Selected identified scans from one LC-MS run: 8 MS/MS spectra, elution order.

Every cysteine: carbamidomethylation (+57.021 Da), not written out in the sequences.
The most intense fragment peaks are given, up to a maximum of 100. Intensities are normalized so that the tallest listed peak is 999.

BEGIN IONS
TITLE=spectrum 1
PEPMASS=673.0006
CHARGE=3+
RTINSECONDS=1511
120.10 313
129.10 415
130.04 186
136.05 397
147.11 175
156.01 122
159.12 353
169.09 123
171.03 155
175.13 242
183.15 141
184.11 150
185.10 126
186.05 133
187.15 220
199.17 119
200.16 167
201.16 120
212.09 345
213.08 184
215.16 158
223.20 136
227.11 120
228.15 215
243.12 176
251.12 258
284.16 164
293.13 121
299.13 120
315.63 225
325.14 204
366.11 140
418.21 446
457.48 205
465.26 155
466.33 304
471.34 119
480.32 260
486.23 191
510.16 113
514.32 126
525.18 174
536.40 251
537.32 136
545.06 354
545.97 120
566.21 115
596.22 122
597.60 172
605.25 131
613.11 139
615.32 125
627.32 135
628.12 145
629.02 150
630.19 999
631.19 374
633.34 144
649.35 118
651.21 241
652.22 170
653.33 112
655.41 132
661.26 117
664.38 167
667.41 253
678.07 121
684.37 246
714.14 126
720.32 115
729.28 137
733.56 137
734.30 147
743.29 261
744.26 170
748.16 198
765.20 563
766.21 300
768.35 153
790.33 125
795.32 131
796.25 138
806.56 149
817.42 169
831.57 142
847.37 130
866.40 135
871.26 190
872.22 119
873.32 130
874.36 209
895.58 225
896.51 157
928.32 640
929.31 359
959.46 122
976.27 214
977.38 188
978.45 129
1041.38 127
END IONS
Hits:
* HLDVADNPNLGQLPDGWR	99%
Identified fragments: 159.12 [immonium W]; 175.13 [y_1+]; 251.12 [b_2+]; 366.11 [b_3+]; 418.21 [y_3+]; 465.26 [b_4+]; 545.06 [b_10++]; 630.19 [y_5+]; 631.19 [y_5+ isotope]; 651.21 [b_6+]; 743.29 [y_6+]; 765.20 [b_7+]; 766.21 [b_7+ isotope]; 871.26 [y_7+]; 872.22 [y_7+ isotope]; 928.32 [y_8+]; 929.31 [y_8+ isotope]; 976.27 [b_9+]; 1041.38 [y_9+]

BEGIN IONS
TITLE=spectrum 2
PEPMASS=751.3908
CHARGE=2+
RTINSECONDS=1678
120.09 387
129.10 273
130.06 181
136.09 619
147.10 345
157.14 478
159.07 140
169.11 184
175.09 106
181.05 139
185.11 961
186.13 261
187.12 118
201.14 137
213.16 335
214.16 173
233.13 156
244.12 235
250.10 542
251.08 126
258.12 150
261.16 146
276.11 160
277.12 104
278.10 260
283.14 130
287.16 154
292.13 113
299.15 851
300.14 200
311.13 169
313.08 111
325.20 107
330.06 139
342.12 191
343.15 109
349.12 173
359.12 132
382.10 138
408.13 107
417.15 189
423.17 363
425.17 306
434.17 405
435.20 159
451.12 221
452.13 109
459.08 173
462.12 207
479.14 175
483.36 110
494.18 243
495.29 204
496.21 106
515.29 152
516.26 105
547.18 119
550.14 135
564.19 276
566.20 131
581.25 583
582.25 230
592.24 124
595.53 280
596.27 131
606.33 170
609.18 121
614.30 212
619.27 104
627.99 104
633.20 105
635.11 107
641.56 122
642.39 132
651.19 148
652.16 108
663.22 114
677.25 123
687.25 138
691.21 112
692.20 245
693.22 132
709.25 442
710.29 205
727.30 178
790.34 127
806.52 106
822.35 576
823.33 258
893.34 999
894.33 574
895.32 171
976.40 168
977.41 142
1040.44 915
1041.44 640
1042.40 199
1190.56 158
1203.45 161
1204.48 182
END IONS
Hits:
* LANYFALQSAFEK	99%
Identified fragments: 120.09 [immonium F]; 129.10 [y_1-H2O+]; 136.09 [immonium Y]; 147.10 [y_1+]; 157.14 [a_2+]; 185.11 [b_2+]; 258.12 [y_2-H2O+]; 276.11 [y_2+]; 299.15 [b_3+]; 423.17 [y_3+]; 434.17 [a_4+]; 462.12 [b_4+]; 494.18 [y_4+]; 564.19 [y_5-NH3+]; 581.25 [y_5+]; 582.25 [y_5+ isotope]; 592.24 [b_5-NH3+]; 609.18 [b_5+]; 709.25 [y_6+]; 710.29 [y_6+ isotope]; 822.35 [y_7+]; 823.33 [y_7+ isotope]; 893.34 [y_8+]; 894.33 [y_8+ isotope]; 1040.44 [y_9+]; 1041.44 [y_9+ isotope]; 1203.45 [y_10+]

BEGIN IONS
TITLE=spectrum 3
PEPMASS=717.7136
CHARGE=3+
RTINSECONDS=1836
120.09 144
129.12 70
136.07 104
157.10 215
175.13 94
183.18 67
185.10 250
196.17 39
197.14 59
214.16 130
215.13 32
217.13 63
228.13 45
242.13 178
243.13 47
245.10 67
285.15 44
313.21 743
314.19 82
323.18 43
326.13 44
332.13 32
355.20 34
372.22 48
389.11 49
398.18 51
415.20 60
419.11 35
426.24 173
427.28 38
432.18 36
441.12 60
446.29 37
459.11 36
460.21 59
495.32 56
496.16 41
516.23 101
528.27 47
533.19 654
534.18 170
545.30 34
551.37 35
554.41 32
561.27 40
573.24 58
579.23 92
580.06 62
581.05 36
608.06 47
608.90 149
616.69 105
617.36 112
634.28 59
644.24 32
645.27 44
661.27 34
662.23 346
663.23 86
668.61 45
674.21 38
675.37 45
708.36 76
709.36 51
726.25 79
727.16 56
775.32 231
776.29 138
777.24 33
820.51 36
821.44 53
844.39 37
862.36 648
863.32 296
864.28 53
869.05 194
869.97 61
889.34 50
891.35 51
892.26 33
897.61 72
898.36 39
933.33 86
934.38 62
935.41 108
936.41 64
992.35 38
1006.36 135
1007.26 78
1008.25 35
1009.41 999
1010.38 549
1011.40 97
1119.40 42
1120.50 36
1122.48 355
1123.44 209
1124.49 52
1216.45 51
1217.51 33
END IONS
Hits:
* FPLGPPVLNPIDDMNIKDR	90%
Identified fragments: 120.09 [immonium F]; 157.10 [y_1-H2O+]; 175.13 [y_1+]; 217.13 [a_2+]; 245.10 [b_2+]; 415.20 [b_4+]; 608.90 [y_10++]; 645.27 [y_5+]; 708.36 [b_7+]; 820.51 [y_14++]; 821.44 [b_8+]; 869.05 [y_15++]; 891.35 [y_7+]; 892.26 [y_7+ isotope]; 897.61 [y_16++]; 935.41 [b_9+]; 936.41 [b_9+ isotope]; 1006.36 [y_8+]; 1007.26 [y_8+ isotope]; 1119.40 [y_9+]; 1120.50 [y_9+ isotope]; 1216.45 [y_10+]; 1217.51 [y_10+ isotope]

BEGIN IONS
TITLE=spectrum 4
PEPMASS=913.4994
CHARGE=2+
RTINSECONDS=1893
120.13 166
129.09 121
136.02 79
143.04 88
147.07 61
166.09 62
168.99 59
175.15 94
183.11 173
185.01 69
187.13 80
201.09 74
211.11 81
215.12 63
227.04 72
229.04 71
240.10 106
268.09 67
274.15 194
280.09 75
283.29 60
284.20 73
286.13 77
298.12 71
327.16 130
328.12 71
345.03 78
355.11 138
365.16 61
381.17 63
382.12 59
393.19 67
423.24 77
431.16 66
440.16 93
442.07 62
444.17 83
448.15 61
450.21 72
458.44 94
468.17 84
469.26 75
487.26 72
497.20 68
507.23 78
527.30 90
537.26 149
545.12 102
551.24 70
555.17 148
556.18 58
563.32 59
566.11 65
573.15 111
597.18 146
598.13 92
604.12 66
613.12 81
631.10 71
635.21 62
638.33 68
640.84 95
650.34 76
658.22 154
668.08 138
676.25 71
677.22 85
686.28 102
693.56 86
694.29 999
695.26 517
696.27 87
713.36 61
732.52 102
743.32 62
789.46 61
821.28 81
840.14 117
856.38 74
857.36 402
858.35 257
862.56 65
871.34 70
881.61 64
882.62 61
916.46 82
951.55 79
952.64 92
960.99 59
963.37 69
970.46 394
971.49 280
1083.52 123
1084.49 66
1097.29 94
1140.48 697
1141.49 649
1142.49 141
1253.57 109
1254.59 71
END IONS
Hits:
* SMSGPIIGIIYPPPEVR	99%
Identified fragments: 136.02 [immonium Y]; 175.15 [y_1+]; 201.09 [b_2-H2O+]; 274.15 [y_2+]; 345.03 [b_4-H2O+]; 442.07 [b_5-H2O+]; 545.12 [a_6+]; 555.17 [b_6-H2O+]; 573.15 [b_6+]; 597.18 [y_5+]; 658.22 [a_7+]; 676.25 [y_6-H2O+]; 677.22 [y_6-NH3+]; 686.28 [b_7+]; 694.29 [y_6+]; 695.26 [y_6+ isotope]; 732.52 [y_13++]; 743.32 [b_8+]; 856.38 [b_9+]; 857.36 [y_7+]; 858.35 [y_7+ isotope]; 970.46 [y_8+]; 971.49 [y_8+ isotope]; 1083.52 [y_9+]; 1084.49 [y_9+ isotope]; 1140.48 [y_10+]; 1253.57 [y_11+]; 1254.59 [y_11+ isotope]

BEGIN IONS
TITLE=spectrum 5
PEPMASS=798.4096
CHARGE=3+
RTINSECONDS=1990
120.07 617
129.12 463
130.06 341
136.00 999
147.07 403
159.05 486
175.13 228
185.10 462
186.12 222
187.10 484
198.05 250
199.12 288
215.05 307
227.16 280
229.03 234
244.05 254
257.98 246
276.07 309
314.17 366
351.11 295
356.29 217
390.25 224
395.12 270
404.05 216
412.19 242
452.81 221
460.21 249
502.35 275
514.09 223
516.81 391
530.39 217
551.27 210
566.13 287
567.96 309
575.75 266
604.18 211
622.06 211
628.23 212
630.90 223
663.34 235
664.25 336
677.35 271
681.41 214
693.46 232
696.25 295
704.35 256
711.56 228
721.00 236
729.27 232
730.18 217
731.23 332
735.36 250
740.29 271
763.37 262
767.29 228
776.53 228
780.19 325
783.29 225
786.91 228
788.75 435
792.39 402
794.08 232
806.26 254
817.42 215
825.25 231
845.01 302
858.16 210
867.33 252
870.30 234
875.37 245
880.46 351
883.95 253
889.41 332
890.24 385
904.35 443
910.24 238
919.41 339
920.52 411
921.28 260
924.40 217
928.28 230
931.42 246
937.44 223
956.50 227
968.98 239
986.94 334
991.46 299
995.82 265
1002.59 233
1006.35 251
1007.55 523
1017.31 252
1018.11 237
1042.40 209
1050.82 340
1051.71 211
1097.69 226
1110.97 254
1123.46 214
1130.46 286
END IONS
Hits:
* M[Oxidation]QQQEFDNLIILHAISTTFK	99%
Identified fragments: 120.07 [immonium F]; 129.12 [y_1-H2O+]; 147.07 [y_1+]; 276.07 [b_2+]; 395.12 [y_3+]; 404.05 [b_3+]; 566.13 [y_10++]; 664.25 [y_17+++]; 696.25 [y_6+]; 767.29 [y_7+]; 792.39 [p-H2O+++]; 867.33 [y_15++]; 904.35 [y_8+]; 931.42 [y_16++]; 995.82 [y_17++]; 1050.82 [b_18++]

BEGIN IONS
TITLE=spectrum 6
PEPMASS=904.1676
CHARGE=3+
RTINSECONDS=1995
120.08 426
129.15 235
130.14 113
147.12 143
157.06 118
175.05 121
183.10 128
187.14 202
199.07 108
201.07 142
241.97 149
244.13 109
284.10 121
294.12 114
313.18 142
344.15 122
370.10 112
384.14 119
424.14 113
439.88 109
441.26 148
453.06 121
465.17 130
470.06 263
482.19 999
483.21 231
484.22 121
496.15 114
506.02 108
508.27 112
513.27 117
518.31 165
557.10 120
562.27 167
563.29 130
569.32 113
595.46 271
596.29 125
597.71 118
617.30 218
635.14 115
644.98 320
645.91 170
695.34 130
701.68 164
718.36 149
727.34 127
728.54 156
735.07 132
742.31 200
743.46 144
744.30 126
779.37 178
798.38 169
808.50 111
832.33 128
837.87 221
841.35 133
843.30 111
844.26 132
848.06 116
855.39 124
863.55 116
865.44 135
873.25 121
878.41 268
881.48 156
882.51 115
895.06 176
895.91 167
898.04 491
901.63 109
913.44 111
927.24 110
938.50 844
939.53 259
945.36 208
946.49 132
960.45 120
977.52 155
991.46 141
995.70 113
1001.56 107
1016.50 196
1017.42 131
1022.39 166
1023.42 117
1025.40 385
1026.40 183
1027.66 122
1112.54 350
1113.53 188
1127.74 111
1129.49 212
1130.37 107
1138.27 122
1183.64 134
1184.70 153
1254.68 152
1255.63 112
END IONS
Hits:
* LAKENELFAIQQAAASSPVFLPPLR	99%
Identified fragments: 120.08 [immonium F]; 175.05 [y_1+]; 313.18 [b_3+]; 424.14 [b_4-H2O+]; 465.17 [y_4-NH3+]; 482.19 [y_4+]; 483.21 [y_4+ isotope]; 727.34 [y_14++]; 742.31 [y_6+]; 798.38 [b_7+]; 841.35 [y_7+]; 843.30 [b_16++]; 848.06 [y_16++]; 898.04 [p-H2O+++]; 938.50 [y_8+]; 939.53 [y_8+ isotope]; 945.36 [b_8+]; 946.49 [b_8+ isotope]; 1016.50 [b_9+]; 1017.42 [b_9+ isotope]; 1025.40 [y_9+]; 1026.40 [y_9+ isotope]; 1112.54 [y_10+]; 1113.53 [y_10+ isotope]; 1129.49 [b_10+]; 1130.37 [b_10+ isotope]; 1183.64 [y_11+]; 1254.68 [y_12+ or y_23-H2O++]

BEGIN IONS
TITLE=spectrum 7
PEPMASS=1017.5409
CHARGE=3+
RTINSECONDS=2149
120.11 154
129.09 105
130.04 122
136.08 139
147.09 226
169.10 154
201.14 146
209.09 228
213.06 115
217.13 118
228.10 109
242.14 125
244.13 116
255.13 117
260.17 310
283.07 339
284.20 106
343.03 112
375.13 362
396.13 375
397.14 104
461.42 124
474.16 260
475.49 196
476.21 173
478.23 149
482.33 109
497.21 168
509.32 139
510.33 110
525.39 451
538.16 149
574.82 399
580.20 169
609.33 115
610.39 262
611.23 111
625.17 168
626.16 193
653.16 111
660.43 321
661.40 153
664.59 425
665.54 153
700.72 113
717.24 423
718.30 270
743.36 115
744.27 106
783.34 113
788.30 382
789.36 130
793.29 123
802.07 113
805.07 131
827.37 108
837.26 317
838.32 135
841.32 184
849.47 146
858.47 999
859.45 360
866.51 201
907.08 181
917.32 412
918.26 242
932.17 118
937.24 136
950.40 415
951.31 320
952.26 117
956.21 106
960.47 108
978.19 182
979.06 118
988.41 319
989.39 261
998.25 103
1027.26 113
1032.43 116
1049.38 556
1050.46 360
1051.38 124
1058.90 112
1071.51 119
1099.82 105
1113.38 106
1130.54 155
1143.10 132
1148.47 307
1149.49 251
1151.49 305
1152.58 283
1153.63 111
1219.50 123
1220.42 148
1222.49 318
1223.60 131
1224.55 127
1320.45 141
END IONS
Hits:
* HALSESPDIVVATPANLLAYAEAGSVVDLK	99%
Identified fragments: 136.08 [immonium Y]; 147.09 [y_1+]; 209.09 [b_2+]; 260.17 [y_2+]; 375.13 [y_3+]; 474.16 [y_4+]; 525.39 [b_10++]; 538.16 [b_5+]; 574.82 [b_11++]; 610.39 [b_12++]; 625.17 [b_6+]; 660.43 [y_6+]; 661.40 [y_6+ isotope]; 717.24 [y_7+]; 788.30 [y_8+]; 789.36 [y_8+ isotope]; 802.07 [b_16++]; 837.26 [b_8+]; 838.32 [b_8+ isotope]; 849.47 [b_17-H2O++]; 858.47 [b_17++]; 917.32 [y_9+]; 918.26 [y_9+ isotope]; 950.40 [b_19++ or b_9+]; 988.41 [y_10+]; 1032.43 [b_20++ or b_10-NH3+]; 1049.38 [b_10+]; 1050.46 [b_10+ isotope]; 1148.47 [b_11+]; 1149.49 [b_11+ isotope]; 1151.49 [y_11+]; 1219.50 [b_12+]; 1222.49 [y_12+]; 1223.60 [y_12+ isotope]

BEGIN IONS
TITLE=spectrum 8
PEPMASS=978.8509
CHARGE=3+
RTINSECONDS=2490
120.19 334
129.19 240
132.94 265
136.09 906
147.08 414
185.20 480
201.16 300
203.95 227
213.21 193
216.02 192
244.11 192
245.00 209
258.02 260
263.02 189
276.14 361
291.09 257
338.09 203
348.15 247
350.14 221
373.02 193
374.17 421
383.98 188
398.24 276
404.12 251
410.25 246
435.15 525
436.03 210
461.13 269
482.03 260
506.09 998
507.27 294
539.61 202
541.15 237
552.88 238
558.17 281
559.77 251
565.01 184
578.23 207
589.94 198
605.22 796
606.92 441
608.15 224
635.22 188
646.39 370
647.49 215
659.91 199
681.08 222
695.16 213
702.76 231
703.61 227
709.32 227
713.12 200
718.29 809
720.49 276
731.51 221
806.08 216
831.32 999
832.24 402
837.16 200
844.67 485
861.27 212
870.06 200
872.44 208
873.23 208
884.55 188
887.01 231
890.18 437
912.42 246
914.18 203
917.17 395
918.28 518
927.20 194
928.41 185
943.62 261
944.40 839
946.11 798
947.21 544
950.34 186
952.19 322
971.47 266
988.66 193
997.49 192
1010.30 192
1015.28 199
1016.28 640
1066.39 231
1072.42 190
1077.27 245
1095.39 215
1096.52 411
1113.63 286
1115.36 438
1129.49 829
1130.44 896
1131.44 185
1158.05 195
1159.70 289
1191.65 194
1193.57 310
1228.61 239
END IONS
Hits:
* VLPLYDELEGVVYADEGQLIIVASGSGK	99%
Identified fragments: 136.09 [immonium Y]; 147.08 [y_1+]; 185.20 [a_2+]; 203.95 [y_2+]; 213.21 [b_2+]; 291.09 [y_3+]; 348.15 [y_4+]; 435.15 [y_5+]; 436.03 [y_5+ isotope]; 506.09 [y_6+]; 507.27 [y_6+ isotope]; 605.22 [y_7+]; 718.29 [y_8+]; 831.32 [y_9+]; 832.24 [y_9+ isotope]; 944.40 [y_10+]; 1072.42 [b_9+ or y_11+]; 1129.49 [y_12+ or b_10+]; 1228.61 [b_11+]

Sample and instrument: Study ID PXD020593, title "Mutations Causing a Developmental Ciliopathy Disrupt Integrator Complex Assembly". The study covers Drosophila melanogaster and Homo sapiens. The sample: strain: S2. Proteins were proteolysed with trypsin. Instrument | Orbitrap Fusion. Expect fragment mass errors of up to 0.5 m/z.